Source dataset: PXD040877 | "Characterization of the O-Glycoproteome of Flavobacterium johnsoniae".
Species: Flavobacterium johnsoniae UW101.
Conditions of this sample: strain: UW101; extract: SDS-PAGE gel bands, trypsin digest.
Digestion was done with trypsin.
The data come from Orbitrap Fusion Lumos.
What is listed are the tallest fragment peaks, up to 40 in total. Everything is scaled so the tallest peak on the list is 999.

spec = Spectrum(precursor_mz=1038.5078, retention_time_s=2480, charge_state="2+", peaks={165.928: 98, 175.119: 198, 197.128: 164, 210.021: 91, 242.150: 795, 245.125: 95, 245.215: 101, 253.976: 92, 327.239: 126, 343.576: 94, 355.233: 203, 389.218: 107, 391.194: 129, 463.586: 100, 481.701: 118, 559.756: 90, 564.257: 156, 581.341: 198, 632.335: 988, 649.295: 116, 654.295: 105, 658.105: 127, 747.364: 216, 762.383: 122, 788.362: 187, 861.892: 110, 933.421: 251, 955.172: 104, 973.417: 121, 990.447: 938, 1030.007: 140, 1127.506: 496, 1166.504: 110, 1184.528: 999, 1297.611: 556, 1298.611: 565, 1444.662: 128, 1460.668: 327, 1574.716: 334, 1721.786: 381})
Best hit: GALIFNYLGHGGEDGLASER
Match confidence: 99%
Modifications: none; Molecular formula: C91H138N26O30; Explained intensity: 76%; Bond coverage: 13 of 19; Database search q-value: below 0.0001; Protein: Gingipain domain-containing protein (Fjoh_1556, A5FJM8); Residues: 780-799; Species: Flavobacterium johnsoniae; Precursor neutral mass: 2075.001 Da
Fragment assignments: y1 175.119, y3 391.194, y6 632.335, y7 747.364, y9 933.421, y10 990.447, y11 1127.506, y11²⁺ 564.257, y12 1184.528, y13 1297.611, y14 1460.668, y15 1574.716, y16 1721.786, b3 242.150, b4 355.233, y10-NH3 973.417, b7-NH3 762.383, a4 327.239, y13 13C 1298.611